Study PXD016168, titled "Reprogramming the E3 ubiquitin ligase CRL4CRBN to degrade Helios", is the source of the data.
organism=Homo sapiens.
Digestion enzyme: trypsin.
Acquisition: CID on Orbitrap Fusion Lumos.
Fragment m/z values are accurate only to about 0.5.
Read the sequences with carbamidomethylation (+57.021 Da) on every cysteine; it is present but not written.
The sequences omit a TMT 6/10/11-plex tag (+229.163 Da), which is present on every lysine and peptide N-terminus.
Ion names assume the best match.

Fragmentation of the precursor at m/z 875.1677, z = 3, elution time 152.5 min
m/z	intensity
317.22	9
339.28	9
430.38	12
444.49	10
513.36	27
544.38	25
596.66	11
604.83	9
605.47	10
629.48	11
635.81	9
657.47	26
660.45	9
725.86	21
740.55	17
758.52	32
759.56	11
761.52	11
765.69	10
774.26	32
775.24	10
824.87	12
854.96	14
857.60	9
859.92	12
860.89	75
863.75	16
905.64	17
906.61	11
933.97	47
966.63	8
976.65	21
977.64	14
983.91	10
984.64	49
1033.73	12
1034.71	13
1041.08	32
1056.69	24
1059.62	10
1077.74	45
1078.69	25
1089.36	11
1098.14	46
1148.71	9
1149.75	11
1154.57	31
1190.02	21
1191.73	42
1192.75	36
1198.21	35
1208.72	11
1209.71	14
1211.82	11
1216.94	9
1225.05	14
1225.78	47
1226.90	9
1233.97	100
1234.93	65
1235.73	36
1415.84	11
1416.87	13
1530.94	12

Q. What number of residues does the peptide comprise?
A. Length: 22 residues.

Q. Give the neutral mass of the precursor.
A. Neutral mass = 3 × (m/z − 1.00728) = 2622.481 Da.

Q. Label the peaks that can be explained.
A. 513.36 y5+; 1208.72 y11+; 604.83 y11++; 774.26 y14++; 824.87 y15++; 859.92 y16++; 933.97 y17++; 1041.08 y19++; 1154.57 y21++; 317.22 b1+; 430.38 b2+; 544.38 b3+; 657.47 b4+; 758.52 b5+; 905.64 b6+; 976.65 b7+; 1077.74 b8+; 1415.84 b11+; 1190.02 b20++; 966.63 y9-NH3+; 740.55 b5-H2O+; 1059.62 b8-H2O+; 629.48 a4+; 759.56 b5+ isotope; 906.61 b6+ isotope; 977.64 b7+ isotope; 1078.69 b8+ isotope

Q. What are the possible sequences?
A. SLNLTFATPLQPQSVQRPGLAR 99%

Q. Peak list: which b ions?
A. b1, b2, b3, b4, b5, b6, b7, b8, b11 and b20.

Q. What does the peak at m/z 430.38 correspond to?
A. Ion b2+ is the peak at m/z 430.38: the first 2 residues (SL), charge 1+.

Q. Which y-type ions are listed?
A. y5, y11, y14, y15, y16, y17, y19 and y21.